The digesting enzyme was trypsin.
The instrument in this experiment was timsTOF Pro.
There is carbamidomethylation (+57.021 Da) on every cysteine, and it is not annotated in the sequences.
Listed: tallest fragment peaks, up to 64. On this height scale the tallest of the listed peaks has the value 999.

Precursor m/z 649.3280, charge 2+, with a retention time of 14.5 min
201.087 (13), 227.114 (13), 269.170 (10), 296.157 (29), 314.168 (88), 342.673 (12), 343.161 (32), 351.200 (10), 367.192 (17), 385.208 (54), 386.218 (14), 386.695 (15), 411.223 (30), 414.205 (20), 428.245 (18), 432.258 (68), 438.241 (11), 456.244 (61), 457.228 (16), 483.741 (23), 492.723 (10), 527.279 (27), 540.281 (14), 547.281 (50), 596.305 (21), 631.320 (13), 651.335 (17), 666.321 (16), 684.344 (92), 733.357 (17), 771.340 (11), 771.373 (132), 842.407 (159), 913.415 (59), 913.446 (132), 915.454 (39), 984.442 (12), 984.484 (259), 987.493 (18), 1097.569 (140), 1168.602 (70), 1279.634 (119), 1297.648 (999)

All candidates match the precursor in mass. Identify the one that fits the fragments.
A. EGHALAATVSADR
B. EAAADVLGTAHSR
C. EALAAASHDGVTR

Best fit: C

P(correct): 0.99
Peaks accounted for:
m/z 1297.648: parent
m/z 984.484: y10
m/z 842.407: y8
m/z 1097.569: y11
m/z 771.373: y7
m/z 913.446: y9
m/z 684.344: y6
m/z 314.168: b3
m/z 1168.602: y12
m/z 432.258: y4
m/z 456.244: b5
m/z 385.208: b4
m/z 547.281: y5
m/z 296.157: b3-H2O
m/z 527.279: b6
m/z 483.741: y10-H2O(2+)
m/z 596.305: b7-H2O
m/z 733.357: b8-H2O
m/z 457.228: y9(2+)
m/z 540.281: y11-H2O(2+)
m/z 201.087: b2
m/z 342.673: y6(2+)